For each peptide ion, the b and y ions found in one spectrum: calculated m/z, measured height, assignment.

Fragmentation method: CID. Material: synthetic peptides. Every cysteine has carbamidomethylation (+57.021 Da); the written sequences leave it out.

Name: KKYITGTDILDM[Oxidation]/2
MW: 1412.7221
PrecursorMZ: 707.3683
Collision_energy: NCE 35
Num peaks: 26
257.197 46 b2
281.080 244 y2
346.211 1 b6++
394.164 135 y3
420.261 30 b3
454.248 16 b8++
507.248 133 y4
510.790 29 b9++
533.345 212 b4
567.332 79 b10++
622.275 38 y5
624.845 999 b11++
634.392 183 b5
643.321 25 y11++
691.414 48 b6
723.323 12 y6
780.344 97 y7
792.461 101 b7
881.392 193 y8
907.488 259 b8
994.476 52 y9
1020.572 277 b9
1133.656 393 b10
1157.539 42 y10
1248.683 220 b11
1285.634 41 y11

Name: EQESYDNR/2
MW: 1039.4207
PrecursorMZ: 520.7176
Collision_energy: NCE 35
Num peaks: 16
175.119 145 y1
258.108 62 b2
284.130 10 y4++
289.162 248 y2
387.151 78 b3
392.167 102 y6++
404.189 999 y3
456.196 546 y7++
474.183 75 b4
567.252 519 y4
637.246 65 b5
654.284 677 y5
752.273 72 b6
783.327 383 y6
866.316 107 b7
911.385 33 y7

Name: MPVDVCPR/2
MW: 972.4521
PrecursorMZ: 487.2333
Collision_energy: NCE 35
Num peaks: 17
175.119 9 y1
229.101 46 b2
266.139 7 y4++
272.172 45 y2
323.652 2 y5++
328.169 226 b3
373.187 57 y6++
421.713 999 y7++
432.202 136 y3
443.196 96 b4
531.271 209 y4
542.264 42 b5
646.298 445 y5
702.295 26 b6
745.366 392 y6
799.348 4 b7
842.419 349 y7

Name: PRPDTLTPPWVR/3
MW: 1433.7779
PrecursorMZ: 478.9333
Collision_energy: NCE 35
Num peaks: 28
175.119 4 y1
233.624 3 b4++
254.161 4 b2
274.187 1 y2
279.163 13 y4++
284.148 2 b5++
327.690 999 y5++
340.690 121 b6++
351.214 3 b3
378.214 175 y6++
391.214 551 b7++
434.756 3 y7++
439.740 23 b8++
460.267 17 y3
466.241 28 b4
485.279 1 y8++
488.267 5 b9++
557.319 80 y4
567.289 26 b5
581.306 3 b10++
591.319 2 y10++
630.840 6 b11++
654.372 387 y5
669.370 6 y11++
680.373 88 b6
755.420 75 y6
781.420 306 b7
868.504 2 y7

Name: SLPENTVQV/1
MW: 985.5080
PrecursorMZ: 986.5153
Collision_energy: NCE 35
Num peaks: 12
298.176 1 b3
345.213 2 y3
427.219 4 b4
446.261 5 y4
541.262 129 b5
560.304 19 y5
642.309 43 b6
689.346 2 y6
741.378 188 b7
786.399 999 y7
869.436 122 b8
899.483 2 y8

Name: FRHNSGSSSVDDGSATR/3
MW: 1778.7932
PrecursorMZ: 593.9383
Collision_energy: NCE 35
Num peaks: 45
175.119 24 y1
221.121 5 b3++
246.132 5 y5++
276.167 53 y2
303.646 49 y6++
304.177 28 b2
321.659 46 b5++
347.204 44 y3
350.170 40 b6++
361.159 16 y7++
393.686 97 b7++
410.693 37 y8++
434.236 96 y4
437.202 143 b8++
441.236 33 b3
480.718 223 b9++
491.257 220 y5
497.725 55 y10++
530.252 591 b10++
541.241 22 y11++
555.279 91 b4
569.752 39 y12++
587.765 812 b11++
606.284 374 y6
642.311 43 b5
645.279 230 b12++
673.790 91 b13++
699.332 43 b6
717.306 60 b14++
721.311 999 y7
738.819 91 y15++
786.364 36 b7
803.348 46 b16++
816.870 56 y16++
820.380 211 y8
873.396 22 b8
907.412 90 y9
960.428 22 b9
994.444 38 y10
1059.497 42 b10
1081.476 8 y11
1138.497 13 y12
1174.524 12 b11
1225.529 4 y13
1289.551 3 b12

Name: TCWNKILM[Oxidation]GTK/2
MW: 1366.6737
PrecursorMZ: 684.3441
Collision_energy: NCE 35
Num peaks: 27
248.160 59 y2
262.086 508 b2
283.154 11 y5++
305.182 319 y3
345.655 23 b5++
402.197 37 b6++
403.744 48 y7++
448.165 162 b3
452.217 374 y4
532.257 160 b8++
553.805 876 y9++
560.768 33 b9++
562.208 235 b4
565.301 675 y5
611.291 144 b10++
633.820 653 y10++
678.385 317 y6
690.303 108 b5
803.387 498 b6
806.480 563 y7
916.471 407 b7
920.523 728 y8
1063.506 306 b8
1106.603 999 y9
1120.528 68 b9
1221.575 156 b10
1266.633 5 y10

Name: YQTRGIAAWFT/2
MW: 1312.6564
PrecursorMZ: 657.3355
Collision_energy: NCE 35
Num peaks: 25
267.134 280 y2
292.129 47 b2
360.195 2 b6++
393.177 5 b3
431.233 6 b8++
453.213 160 y3
461.251 2 y8++
511.775 9 y9++
524.250 285 y4
524.272 285 b9++
549.278 34 b4
575.804 115 y10++
595.287 83 y5
597.806 999 b10++
606.299 12 b5
708.372 6 y6
719.383 188 b6
765.393 12 y7
790.421 198 b7
861.458 502 b8
921.494 14 y8
1022.542 88 y9
1047.537 742 b9
1150.600 1 y10
1194.605 19 b10

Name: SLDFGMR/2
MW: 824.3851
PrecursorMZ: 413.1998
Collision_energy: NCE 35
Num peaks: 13
175.119 54 y1
201.123 270 b2
306.159 13 y2
313.142 15 y5++
316.150 118 b3
363.181 113 y3
369.684 34 y6++
463.219 54 b4
510.249 151 y4
520.240 11 b5
625.276 999 y5
651.281 42 b6
738.360 4 y6

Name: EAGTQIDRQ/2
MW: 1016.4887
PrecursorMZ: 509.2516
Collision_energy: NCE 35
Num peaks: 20
147.076 29 y1
201.087 33 b2
258.108 12 b3
303.178 198 y2
330.177 36 y5++
359.156 41 b4
380.701 74 y6++
409.212 207 y7++
418.204 999 y3
436.217 47 b8++
444.730 22 y8++
487.215 111 b5
531.289 752 y4
600.299 53 b6
659.347 305 y5
715.326 46 b7
760.395 40 y6
817.416 140 y7
871.427 101 b8
888.453 3 y8

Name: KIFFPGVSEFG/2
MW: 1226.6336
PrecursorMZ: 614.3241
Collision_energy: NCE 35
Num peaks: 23
223.108 250 y2
242.186 8 b2
317.192 1 b5++
345.702 5 b6++
352.150 17 y3
389.255 324 b3
395.237 6 b7++
439.182 288 y4
503.274 71 b9++
536.323 984 b4
538.251 19 y5
576.808 655 b10++
595.272 30 y6
633.376 31 b5
690.397 17 b6
692.325 999 y7
789.466 759 b7
839.393 601 y8
876.498 78 b8
986.462 32 y9
1005.540 431 b9
1099.546 2 y10
1152.609 1 b10